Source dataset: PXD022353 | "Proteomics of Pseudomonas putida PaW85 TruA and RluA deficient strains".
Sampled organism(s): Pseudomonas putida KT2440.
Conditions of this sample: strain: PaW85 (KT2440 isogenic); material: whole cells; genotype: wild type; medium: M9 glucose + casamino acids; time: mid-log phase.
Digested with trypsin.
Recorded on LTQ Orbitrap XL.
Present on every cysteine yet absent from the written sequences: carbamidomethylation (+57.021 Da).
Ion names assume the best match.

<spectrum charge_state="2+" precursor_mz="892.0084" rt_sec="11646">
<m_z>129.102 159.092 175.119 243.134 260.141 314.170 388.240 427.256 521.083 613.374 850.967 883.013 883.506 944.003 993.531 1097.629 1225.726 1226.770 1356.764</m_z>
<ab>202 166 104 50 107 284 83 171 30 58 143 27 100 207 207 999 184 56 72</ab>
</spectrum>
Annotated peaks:
- 175.12: y(1) +R
- 1097.63: y(10)
- 1225.73: y(11) +K
- 1356.76: y(12) +M
- 243.13: b(2) +EL
- 314.17: b(3) +A
- 427.26: b(4) +L
- 883.01: parent-H2O++
- 883.51: parent-NH3++
- 260.14: int MK
Candidate: ELALMKPDAILVNISR
How sure: fairly high, 90%
Elemental formula: C79H139N21O23S | Theoretical neutral mass: 1782.0073 Da | Mass error: -2.9 ppm | Cleavages seen: 6 of 15